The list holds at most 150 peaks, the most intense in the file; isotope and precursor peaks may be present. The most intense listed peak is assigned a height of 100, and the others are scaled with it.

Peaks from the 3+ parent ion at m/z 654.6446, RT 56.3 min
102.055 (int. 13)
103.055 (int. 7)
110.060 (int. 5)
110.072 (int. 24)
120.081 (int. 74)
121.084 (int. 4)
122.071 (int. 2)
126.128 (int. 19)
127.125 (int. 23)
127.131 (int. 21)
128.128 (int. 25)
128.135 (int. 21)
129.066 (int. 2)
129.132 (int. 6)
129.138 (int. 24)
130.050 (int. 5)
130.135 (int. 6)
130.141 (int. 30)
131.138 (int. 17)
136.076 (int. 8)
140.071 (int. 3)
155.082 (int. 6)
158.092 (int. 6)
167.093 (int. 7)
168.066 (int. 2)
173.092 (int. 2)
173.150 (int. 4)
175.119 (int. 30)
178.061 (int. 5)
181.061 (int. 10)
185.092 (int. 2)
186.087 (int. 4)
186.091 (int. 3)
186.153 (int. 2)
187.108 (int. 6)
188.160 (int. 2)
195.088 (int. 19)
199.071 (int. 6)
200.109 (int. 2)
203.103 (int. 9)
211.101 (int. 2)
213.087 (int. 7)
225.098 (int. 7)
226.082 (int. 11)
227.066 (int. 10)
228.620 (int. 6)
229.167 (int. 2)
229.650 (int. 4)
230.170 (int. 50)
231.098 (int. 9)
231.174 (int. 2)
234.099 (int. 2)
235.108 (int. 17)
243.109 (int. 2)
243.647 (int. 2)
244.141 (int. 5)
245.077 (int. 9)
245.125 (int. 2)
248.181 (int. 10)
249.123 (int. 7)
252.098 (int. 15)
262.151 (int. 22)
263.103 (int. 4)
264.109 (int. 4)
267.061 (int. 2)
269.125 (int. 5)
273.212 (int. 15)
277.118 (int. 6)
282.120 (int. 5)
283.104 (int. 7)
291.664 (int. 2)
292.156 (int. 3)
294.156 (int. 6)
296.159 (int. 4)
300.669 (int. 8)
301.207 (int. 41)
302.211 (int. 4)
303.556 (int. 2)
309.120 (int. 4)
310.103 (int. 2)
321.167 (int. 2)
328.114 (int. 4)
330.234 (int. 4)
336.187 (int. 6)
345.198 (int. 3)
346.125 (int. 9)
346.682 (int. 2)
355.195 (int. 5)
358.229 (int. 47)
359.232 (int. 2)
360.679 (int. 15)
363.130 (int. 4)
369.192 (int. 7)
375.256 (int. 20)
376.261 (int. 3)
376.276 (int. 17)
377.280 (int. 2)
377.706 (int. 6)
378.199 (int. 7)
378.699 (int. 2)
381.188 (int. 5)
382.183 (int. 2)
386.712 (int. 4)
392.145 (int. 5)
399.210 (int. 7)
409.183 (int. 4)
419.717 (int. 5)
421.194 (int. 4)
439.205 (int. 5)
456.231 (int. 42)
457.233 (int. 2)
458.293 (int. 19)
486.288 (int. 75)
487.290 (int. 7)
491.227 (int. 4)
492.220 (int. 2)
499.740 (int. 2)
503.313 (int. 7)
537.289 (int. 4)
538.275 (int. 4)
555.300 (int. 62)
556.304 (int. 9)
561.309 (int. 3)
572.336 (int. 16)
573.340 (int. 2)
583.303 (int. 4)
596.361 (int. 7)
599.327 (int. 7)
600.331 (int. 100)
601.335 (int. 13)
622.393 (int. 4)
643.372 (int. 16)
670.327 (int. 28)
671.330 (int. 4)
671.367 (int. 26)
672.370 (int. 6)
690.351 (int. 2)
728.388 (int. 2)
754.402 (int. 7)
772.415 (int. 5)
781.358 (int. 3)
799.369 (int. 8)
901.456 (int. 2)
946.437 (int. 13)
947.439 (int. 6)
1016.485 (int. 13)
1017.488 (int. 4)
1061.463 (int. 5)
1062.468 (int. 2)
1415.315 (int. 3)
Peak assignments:
| m/z | ion |
|---|---|
| 175.119 | y1 +R |
| 262.151 | y2 +S |
| 399.210 | y3 +H |
| 200.109 | y3^2 |
| 456.231 | y4 +G |
| 228.620 | y4^2 |
| 555.300 | y5 +V |
| 670.327 | y6 +D |
| 799.369 | y7 +E |
| 946.437 | y8 +F |
| 1061.463 | y9 +D |
| 301.207 | b1 +[+229.1629]-A |
| 358.229 | b2 +G |
| 486.288 | b3 +Q |
| 600.331 | b4 +N |
| 671.367 | b5 +A |
| 772.415 | b6 +T |
| 901.456 | b7 +E |
| 1016.485 | b8 +D |
| 158.092 | y1-17 |
| 244.141 | y2-18 |
| 245.125 | y2-17 |
| 382.183 | y3-17 |
| 439.205 | y4-17 |
| 537.289 | y5-18 |
| 538.275 | y5-17 |
| 781.358 | y7-18 |
| 583.303 | b4-17 |
| 754.402 | b6-18 |
| 273.212 | a1 |
| 330.234 | a2 |
| 458.293 | a3 |
| 572.336 | a4 |
| 643.372 | a5 |
| 155.082 | int. AT-18 |
| 167.093 | int. GH-28 |
| 173.092 | int. AT |
| 186.087 | int. GQ |
| 195.088 | int. GH |
| 203.103 | int. TE-28 |
| 213.087 | int. TE-18 |
| 225.098 | int. HS |
| 227.066 | int. ED-18 |
| 231.098 | int. TE |
| 235.108 | int. DF-28 |
| 243.109 | int. QN |
| 245.077 | int. ED |
| 249.123 | int. FE-28 |
| 263.103 | int. DF |
| 264.109 | int. GHS-18 |
| 277.118 | int. FE |
| 282.120 | int. GHS |
| 294.156 | int. VGH |
| 328.114 | int. TED-18 |
| 346.125 | int. TED |
| 381.188 | int. VGHS |
| 392.145 | int. EDF |
| 409.183 | int. DVGH |
| 102.055 | imm(E) |
| 110.072 | imm(H) |
| 120.081 | imm(F) |
| 230.170 | intact tag |
| 126.128 | tag reporter |
| 127.125 | tag reporter |
| 127.131 | tag reporter |
| 128.128 | tag reporter |
| 128.135 | tag reporter |
| 129.132 | tag reporter |
| 129.138 | tag reporter |
| 130.135 | tag reporter |
| 130.141 | tag reporter |
| 131.138 | tag reporter |
| 121.084 | imm(F) M+1 |
| 231.174 | intact tag M+1 |
| 302.211 | b1 M+1 |
| 359.232 | b2 M+1 |
| 457.233 | y4 M+1 |
| 487.290 | b3 M+1 |
| 556.304 | y5 M+1 |
| 573.340 | a4 M+1 |
| 601.335 | b4 M+1 |
| 671.330 | y6 M+1 |
| 672.370 | b5 M+1 |
| 947.439 | y8 M+1 |
| 1017.488 | b8 M+1 |
| 1062.468 | y9 M+1 |
Possible identities:
1. [+229.1629]-AGQNATEDFEDVGHSR	99%
PTMs: a TMT 6/10/11-plex tag on the N-terminus | Precursor error: +2.1 ppm | Bond coverage: 15 of 15 | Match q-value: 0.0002 | Neutral mass: 1960.912 Da | Order not shown by the fragments: none

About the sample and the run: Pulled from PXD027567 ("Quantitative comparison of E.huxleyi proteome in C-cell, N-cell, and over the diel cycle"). The sample was prepared from Emiliania huxleyi. The digest was prepared with trypsin. Fragmentation by HCD; spectra measured on Q Exactive HF.